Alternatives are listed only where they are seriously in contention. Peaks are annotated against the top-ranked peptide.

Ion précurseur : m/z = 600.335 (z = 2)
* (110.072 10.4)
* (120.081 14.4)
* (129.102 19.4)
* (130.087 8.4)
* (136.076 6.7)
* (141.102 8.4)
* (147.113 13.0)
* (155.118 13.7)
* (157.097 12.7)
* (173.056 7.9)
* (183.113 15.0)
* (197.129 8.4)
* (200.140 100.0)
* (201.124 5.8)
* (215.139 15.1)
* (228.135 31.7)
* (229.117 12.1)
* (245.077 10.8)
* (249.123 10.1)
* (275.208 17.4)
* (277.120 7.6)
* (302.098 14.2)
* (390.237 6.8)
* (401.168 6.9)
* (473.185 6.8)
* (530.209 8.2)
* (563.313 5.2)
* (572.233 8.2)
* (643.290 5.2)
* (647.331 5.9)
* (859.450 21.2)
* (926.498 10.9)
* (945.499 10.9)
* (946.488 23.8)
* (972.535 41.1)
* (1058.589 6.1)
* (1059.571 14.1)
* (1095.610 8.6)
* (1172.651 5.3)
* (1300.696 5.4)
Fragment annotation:
y1 +K: 147.113
y7: 859.450
y8 +I: 972.535
b2 +NI: 228.135
y1-H2O: 129.102
y1-NH3: 130.087
a2: 200.140
Assignment: NIINENLEIK
Confidence: 0.90
Chemical formula: C52H90N14O18; Explained intensity: 42%; Backbone bonds with an ion: 3 of 9; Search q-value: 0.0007; Measured neutral mass: 1198.655 Da

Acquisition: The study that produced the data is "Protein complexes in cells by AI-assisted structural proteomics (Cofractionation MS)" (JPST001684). The sample was obtained from Bacillus subtilis subsp. subtilis str. 168. Conditions of this sample: strain: 168. Enzyme used for proteolysis: trypsin. Measured on Q Exactive.